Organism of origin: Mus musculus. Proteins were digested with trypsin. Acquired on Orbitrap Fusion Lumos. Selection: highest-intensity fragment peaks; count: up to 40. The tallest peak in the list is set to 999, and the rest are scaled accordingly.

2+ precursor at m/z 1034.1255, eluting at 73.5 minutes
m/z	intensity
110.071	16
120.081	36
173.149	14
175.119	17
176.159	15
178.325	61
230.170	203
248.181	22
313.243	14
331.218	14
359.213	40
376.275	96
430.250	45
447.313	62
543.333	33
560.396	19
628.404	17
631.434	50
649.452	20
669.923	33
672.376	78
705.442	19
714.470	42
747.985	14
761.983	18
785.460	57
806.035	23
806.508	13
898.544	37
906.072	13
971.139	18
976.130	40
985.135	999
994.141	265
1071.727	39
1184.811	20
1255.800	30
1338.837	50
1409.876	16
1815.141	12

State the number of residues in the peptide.
It has 12 residues.

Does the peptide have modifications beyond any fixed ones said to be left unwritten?
Yes. What should be reported: a TMT 6/10/11-plex tag on the N-terminus, a TMT 6/10/11-plex tag on K7, phosphorylation on T8 and a TMT 6/10/11-plex tag on K12.

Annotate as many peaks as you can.
  376.275 y1
  447.313 y2
  560.396 y3
  631.434 y4
  359.213 b1
  430.250 b2
  543.333 b3
  672.376 b4
  785.460 b5
  898.544 b6
  1255.800 b7
  628.404 b7²⁺
  714.470 y5-H3PO4
  1071.727 y6-H3PO4
  1184.811 y7-H3PO4
  649.452 y8-H3PO4²⁺
  806.035 y11-H3PO4²⁺
  1338.837 b8-H3PO4
  669.923 b8-H3PO4²⁺
  1409.876 b9-H3PO4
  705.442 b9-H3PO4²⁺
  761.983 b10-H3PO4²⁺
  331.218 a1
  985.135 prec-H3PO4²⁺
  230.170 whole tag

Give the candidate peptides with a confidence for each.
(tmt)-EALELLK(tmt)T(ph)AIAK(tmt)
Estimated confidence: 99%

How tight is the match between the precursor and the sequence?
The calculated m/z equals 1034.1253; accordingly, the error equals +0.2 ppm.